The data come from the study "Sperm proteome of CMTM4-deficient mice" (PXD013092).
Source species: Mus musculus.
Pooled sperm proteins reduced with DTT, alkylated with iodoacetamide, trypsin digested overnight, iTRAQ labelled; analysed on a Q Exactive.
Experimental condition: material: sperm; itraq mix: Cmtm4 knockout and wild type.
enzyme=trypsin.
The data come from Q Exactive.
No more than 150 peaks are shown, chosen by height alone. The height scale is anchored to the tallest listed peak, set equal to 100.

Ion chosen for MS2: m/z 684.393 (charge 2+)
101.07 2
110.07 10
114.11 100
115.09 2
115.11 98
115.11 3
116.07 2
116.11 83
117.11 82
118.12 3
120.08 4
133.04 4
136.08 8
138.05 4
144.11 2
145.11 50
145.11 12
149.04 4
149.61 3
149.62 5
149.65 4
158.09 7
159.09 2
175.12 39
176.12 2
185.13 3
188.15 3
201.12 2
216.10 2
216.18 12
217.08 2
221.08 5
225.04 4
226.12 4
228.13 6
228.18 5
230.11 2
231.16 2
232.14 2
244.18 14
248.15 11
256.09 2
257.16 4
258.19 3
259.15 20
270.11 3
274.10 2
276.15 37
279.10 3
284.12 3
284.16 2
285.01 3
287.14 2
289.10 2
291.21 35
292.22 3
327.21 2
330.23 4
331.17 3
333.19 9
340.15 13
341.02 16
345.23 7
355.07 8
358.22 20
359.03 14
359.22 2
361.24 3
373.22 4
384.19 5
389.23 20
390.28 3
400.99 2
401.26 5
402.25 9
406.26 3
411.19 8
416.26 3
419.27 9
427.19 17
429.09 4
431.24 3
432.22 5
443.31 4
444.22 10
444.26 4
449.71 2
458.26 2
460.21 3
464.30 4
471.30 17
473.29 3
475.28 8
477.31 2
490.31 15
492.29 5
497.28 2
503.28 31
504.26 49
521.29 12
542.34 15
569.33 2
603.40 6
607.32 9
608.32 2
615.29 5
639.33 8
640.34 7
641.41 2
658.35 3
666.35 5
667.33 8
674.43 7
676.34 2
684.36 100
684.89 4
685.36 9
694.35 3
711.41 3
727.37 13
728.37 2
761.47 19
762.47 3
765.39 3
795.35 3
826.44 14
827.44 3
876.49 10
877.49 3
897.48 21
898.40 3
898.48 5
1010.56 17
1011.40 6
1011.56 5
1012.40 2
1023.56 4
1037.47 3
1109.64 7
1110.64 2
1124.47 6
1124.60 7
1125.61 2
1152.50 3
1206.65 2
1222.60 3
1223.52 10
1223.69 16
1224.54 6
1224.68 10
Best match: [iTRAQ4plex]-NVLAVSPVPGDR, 99%
Theoretical neutral mass: 1366.7690 Da | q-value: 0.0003 | From protein: Sperm flagellar protein 2 (Spef2, Q8C9J3) | Protein positions: 578-589 | Stretches of unproven order: P7-V8, P9-D11
Assigned peaks:
m/z 114.11: tag reporter
m/z 115.11: tag reporter
m/z 115.11: tag reporter
m/z 116.11: tag reporter
m/z 117.11: tag reporter
m/z 118.12: tag reporter M+1
m/z 145.11: intact tag
m/z 158.09: y1-NH3
m/z 175.12: y1
m/z 176.12: y1 M+1
m/z 231.16: a1
m/z 259.15: b1
m/z 270.11: internal PGD
m/z 284.16: internal VSP
m/z 330.23: a2
m/z 358.22: b2
m/z 359.22: b2 M+1
m/z 427.19: y4-NH3
m/z 443.31: a3
m/z 444.22: y4
m/z 471.30: b3
m/z 542.34: b4
m/z 640.34: y6
m/z 641.41: b5
m/z 711.41: b6-NH3
m/z 727.37: y7
m/z 728.37: y7 M+1
m/z 826.44: y8
m/z 827.44: y8 M+1
m/z 897.48: y9
m/z 898.48: y9 M+1
m/z 1010.56: y10
m/z 1011.56: y10 M+1
m/z 1109.64: y11
m/z 1110.64: y11 M+1